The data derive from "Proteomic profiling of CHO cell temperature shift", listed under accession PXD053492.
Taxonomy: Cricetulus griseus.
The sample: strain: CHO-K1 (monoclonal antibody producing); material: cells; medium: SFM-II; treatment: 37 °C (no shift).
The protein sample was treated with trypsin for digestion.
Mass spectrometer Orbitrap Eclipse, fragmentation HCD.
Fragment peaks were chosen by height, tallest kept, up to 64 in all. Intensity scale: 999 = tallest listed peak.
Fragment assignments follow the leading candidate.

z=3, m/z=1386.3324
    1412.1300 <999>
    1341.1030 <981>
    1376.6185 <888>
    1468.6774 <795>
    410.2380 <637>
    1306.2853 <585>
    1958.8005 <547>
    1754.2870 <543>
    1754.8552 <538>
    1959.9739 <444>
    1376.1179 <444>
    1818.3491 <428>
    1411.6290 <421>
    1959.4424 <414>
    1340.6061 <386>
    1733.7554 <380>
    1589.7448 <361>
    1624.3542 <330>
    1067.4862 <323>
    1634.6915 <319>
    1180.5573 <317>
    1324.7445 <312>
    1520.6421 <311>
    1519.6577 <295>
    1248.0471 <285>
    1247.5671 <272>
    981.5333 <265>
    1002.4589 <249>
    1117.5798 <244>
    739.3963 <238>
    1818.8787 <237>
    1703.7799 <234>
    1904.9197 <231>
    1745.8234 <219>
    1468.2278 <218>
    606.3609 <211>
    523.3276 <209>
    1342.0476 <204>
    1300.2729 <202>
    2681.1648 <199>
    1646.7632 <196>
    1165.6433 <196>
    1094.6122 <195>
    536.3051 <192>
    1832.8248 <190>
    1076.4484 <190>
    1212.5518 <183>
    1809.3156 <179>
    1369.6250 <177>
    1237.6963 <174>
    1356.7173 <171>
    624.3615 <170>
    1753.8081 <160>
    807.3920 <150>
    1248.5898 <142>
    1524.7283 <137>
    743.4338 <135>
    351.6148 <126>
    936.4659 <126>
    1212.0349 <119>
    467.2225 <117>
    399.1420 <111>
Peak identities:
* 467.2225 = y3
* 1076.4484 = y8
* 1519.6577 = y12
* 1634.6915 = y13
* 1733.7554 = y14
* 1832.8248 = y15
* 1212.0349 = y21^2+
* 1247.5671 = y22^2+
* 1340.6061 = y24^2+
* 1376.1179 = y25^2+
* 1411.6290 = y26^2+
* 1524.7283 = y28^2+
* 1646.7632 = y30^2+
* 1753.8081 = y32^2+
* 410.2380 = b4
* 523.3276 = b5
* 1809.3156 = y33-17^2+
* 1341.1030 = y24^2+ iso1
* 1376.6185 = y25^2+ iso1
* 1412.1300 = y26^2+ iso1
First choice: LQPALQTLDELLAAGEAGTFDVAVVDADKENC(+57.02)TAYYER
Probability correct: 0.90
Mods: carbamidomethylation on C32
Formula: C181H282N46O64S
Precursor mass error: -4.6 ppm
Intensity explained: 39%
Bond coverage: 16 of 37
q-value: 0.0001
Protein's organism: Cricetulus griseus
Measured neutral mass: 4155.975 Da